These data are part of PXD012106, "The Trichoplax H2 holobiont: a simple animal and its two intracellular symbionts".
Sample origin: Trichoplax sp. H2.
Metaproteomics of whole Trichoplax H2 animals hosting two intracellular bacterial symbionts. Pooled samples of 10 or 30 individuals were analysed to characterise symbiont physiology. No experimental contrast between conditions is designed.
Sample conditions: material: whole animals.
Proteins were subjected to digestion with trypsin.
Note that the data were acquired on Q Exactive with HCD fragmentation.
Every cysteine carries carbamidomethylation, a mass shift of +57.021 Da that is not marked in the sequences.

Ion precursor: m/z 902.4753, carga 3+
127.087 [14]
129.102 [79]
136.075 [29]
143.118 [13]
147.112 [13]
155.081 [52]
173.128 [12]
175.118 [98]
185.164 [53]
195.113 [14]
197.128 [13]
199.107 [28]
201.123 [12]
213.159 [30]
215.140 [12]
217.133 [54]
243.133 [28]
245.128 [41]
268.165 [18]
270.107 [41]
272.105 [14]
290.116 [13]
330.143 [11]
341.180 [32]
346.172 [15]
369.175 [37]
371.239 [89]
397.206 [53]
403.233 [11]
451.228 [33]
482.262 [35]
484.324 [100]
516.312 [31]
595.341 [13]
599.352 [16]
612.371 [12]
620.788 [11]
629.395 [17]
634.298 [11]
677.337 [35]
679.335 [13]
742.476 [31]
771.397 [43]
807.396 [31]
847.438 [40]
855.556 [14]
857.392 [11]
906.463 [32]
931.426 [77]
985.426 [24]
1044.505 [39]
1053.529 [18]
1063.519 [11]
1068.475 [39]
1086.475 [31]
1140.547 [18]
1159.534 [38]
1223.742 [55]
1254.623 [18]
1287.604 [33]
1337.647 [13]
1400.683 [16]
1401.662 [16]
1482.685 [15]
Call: ITFHGEGDQTPGLEPGDVIIILQQK - 0.99
PTMs: none | Molecular formula: C121H193N31O39 | Calculated monoisotopic mass: 2704.4072 Da | Error: -1.2 ppm | Bond coverage: 13 of 24 | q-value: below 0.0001 | Measured neutral mass: 2704.404 Da
Assigned peaks:
127.087 [14] "?"
129.102 [79] "y1-H2O"
136.075 [29] "?"
143.118 [13] "?"
147.112 [13] "y1"
155.081 [52] "?"
173.128 [12] "?"
175.118 [98] "?"
185.164 [53] "?"
195.113 [14] "?"
197.128 [13] "b2-H2O"
199.107 [28] "?"
201.123 [12] "?"
213.159 [30] "?"
215.140 [12] "b2"
217.133 [54] "?"
243.133 [28] "?"
245.128 [41] "?"
268.165 [18] "?"
270.107 [41] "?"
272.105 [14] "?"
290.116 [13] "?"
330.143 [11] "?"
341.180 [32] "?"
346.172 [15] "?"
369.175 [37] "?"
371.239 [89] "?"
397.206 [53] "?"
403.233 [11] "y3"
451.228 [33] "?"
482.262 [35] "?"
484.324 [100] "?"
516.312 [31] "y4"
595.341 [13] "?"
599.352 [16] "?"
612.371 [12] "y11^2+"
620.788 [11] "b12^2+"
629.395 [17] "y5"
634.298 [11] "?"
677.337 [35] "b13^2+"
679.335 [13] "?"
742.476 [31] "y6"
771.397 [43] "?"
807.396 [31] "?"
847.438 [40] "?"
855.556 [14] "y7"
857.392 [11] "b8"
906.463 [32] "?"
931.426 [77] "?"
985.426 [24] "b9"
1044.505 [39] "?"
1053.529 [18] "?"
1063.519 [11] "?"
1068.475 [39] "b10-H2O"
1086.475 [31] "b10"
1140.547 [18] "?"
1159.534 [38] "?"
1223.742 [55] "y11"
1254.623 [18] "?"
1287.604 [33] "?"
1337.647 [13] "?"
1400.683 [16] "?"
1401.662 [16] "?"
1482.685 [15] "b14"